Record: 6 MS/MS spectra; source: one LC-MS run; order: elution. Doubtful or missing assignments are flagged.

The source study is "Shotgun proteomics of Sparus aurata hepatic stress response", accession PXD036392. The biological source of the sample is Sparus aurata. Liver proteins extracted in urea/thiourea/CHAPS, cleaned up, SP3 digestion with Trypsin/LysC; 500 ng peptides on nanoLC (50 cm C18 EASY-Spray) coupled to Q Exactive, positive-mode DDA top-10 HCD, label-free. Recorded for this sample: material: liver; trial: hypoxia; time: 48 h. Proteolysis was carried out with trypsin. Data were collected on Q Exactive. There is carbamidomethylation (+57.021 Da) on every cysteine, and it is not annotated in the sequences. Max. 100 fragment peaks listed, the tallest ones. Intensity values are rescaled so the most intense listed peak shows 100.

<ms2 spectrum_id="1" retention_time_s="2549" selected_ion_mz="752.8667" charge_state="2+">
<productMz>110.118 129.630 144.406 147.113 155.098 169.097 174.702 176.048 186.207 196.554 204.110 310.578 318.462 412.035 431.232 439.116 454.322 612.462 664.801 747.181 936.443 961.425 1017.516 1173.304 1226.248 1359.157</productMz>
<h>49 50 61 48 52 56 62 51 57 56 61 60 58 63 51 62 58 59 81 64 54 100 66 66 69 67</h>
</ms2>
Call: no confident match

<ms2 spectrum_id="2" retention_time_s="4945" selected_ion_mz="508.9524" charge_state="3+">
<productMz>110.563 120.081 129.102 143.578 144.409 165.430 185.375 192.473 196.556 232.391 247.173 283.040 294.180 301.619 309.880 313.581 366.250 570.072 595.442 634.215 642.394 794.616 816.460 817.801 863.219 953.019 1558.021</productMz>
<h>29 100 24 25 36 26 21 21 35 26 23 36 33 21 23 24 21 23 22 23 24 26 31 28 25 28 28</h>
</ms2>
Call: AVFLVGQTYVTQAK (40%)
Fragment annotation:
| m/z | ion |
|---|---|
| 816.460 | b8 |
| 129.102 | y1-H2O |
| 120.081 | F immonium |

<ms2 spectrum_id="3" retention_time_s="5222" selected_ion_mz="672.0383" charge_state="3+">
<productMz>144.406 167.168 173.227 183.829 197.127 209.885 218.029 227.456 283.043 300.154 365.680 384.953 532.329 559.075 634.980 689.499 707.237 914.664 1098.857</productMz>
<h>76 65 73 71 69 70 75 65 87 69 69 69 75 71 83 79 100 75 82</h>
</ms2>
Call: unassigned

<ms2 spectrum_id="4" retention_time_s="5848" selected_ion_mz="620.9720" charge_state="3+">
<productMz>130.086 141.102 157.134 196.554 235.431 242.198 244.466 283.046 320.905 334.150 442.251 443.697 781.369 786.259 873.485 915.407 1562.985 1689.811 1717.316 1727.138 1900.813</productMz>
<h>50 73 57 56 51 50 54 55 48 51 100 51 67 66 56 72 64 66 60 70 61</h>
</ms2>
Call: unidentified

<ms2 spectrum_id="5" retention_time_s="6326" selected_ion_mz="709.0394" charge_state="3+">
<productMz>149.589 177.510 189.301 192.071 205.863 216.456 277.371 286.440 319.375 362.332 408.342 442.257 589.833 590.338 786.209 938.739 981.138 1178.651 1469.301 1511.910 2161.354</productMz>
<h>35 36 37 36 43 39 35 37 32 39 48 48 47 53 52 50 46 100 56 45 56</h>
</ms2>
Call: not identified

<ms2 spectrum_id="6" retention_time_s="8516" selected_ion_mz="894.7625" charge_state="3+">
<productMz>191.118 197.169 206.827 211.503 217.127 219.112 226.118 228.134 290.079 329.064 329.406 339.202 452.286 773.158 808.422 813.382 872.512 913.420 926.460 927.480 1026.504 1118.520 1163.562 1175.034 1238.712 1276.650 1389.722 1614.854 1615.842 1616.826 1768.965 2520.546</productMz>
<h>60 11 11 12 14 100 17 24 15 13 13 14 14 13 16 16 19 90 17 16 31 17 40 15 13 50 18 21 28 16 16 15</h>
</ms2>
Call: none found